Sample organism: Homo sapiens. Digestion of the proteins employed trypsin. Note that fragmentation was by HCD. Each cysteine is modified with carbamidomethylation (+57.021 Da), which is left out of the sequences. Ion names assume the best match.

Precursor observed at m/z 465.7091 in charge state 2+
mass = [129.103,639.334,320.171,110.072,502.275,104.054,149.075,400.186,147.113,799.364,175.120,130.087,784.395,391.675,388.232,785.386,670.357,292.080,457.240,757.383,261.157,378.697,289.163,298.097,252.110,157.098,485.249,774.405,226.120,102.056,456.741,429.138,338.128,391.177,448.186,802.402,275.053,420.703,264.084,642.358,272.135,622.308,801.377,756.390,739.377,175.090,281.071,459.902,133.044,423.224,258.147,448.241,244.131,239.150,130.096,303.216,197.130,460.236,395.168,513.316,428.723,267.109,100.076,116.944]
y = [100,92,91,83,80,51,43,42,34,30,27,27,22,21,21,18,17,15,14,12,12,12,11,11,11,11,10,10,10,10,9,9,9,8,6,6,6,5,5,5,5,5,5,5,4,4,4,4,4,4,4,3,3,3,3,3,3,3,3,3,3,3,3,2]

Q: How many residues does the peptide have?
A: Length: 7 residues.

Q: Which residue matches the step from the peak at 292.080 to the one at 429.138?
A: That is a gap of 137.058, so it matches histidine (H) (residue mass 137.059).

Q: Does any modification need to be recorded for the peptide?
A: No.

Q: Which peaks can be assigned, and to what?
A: 175.120: y1 +R; 289.163: y2 +N; 388.232: y3 +V; 502.275: y4 +N; 639.334: y5 +H; 320.171: y5^2; 799.364: y6 +C; 400.186: y6^2; 292.080: b2 +MC; 429.138: b3 +H; 272.135: y2-17; 485.249: y4-17; 622.308: y5-17; 391.675: y6-17^2; 264.084: a2; 252.110: internal-HN; 298.097: internal-CH; 104.054: Imm-M; 110.072: Imm-H; 133.044: Imm-C(cam)

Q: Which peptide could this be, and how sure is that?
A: MCHNVNR
Chance of being right: 0.99
Other possibilities: none in contention

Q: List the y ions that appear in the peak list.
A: y1, y2, y3, y4, y5 and y6.